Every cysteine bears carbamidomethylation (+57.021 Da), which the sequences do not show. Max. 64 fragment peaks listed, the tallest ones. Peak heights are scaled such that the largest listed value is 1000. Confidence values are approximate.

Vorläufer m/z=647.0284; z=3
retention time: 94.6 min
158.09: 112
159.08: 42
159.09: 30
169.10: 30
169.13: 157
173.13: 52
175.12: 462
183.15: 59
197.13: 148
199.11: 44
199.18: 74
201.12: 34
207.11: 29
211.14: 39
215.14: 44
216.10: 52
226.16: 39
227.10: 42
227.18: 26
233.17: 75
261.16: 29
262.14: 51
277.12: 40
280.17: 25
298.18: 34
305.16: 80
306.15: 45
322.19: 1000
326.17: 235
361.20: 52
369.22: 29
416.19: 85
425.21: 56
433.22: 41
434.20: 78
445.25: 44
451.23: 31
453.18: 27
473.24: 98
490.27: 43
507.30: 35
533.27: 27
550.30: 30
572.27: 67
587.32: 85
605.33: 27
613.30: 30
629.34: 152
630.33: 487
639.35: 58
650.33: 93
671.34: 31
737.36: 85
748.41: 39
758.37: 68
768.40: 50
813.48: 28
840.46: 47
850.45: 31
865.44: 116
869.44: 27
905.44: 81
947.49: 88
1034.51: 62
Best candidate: LIPVGPGVTASPLSPSQYR
Estimated probability: 0.90
Chemical formula: C88H143N23O26
Explained intensity: 17%
Precursor neutral mass: 1938.063 Da
Order taken from the database: P3-S11, P15-Y18
What each peak is: {"y1-NH3": 158.09, "y1": 175.12, "a2": 199.18, "b2": 227.18, "y5": 650.33, "y6": 737.36, "y7": 850.45, "y8": 947.49}

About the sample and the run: Derived from Bombyx mori. Sample conditions: material: whole animal; time: pupa, day 3 post-pupation; stage: pupa. Enzyme used for proteolysis: trypsin. Instrument and fragmentation method: Orbitrap Exploris 480, HCD.